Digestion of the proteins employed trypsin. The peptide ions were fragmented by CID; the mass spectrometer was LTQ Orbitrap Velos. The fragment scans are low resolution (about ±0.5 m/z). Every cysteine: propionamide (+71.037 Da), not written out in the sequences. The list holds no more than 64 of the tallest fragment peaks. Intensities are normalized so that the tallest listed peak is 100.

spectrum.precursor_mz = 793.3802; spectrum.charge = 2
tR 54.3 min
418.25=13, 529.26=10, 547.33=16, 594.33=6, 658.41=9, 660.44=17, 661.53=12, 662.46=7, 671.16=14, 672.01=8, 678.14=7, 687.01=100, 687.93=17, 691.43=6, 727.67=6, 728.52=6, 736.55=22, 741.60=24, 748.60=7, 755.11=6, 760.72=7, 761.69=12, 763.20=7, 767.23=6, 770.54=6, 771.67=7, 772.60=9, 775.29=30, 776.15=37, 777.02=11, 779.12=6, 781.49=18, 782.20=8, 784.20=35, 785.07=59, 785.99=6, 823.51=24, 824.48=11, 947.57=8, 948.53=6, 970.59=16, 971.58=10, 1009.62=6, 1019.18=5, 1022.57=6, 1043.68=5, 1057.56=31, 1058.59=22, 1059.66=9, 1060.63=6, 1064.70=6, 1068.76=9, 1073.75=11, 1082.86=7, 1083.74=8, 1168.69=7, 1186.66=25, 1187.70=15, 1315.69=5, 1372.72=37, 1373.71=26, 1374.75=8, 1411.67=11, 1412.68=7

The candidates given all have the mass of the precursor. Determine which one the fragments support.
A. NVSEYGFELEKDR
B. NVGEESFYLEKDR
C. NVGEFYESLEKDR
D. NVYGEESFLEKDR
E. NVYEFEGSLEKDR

B. For the b and y ions, the match counts are 8 for A, 16 for B, 11 for C, 9 for D and 9 for E.

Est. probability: 0.99
Ions assigned: 418.25 (y3) | 547.33 (y4) | 660.44 (y5) | 823.51 (y6) | 970.59 (y7) | 1057.56 (y8) | 1186.66 (y9) | 1315.69 (y10) | 658.41 (y10²⁺) | 1372.72 (y11) | 687.01 (y11²⁺) | 736.55 (y12²⁺) | 529.26 (b5) | 1411.67 (b12) | 1022.57 (b9-NH3) | 784.20 (p-H2O²⁺) | 824.48 (y6 iso1) | 971.58 (y7 iso1) | 1058.59 (y8 iso1) | 1187.70 (y9 iso1) | 1373.71 (y11 iso1) | 1412.68 (b12 iso1)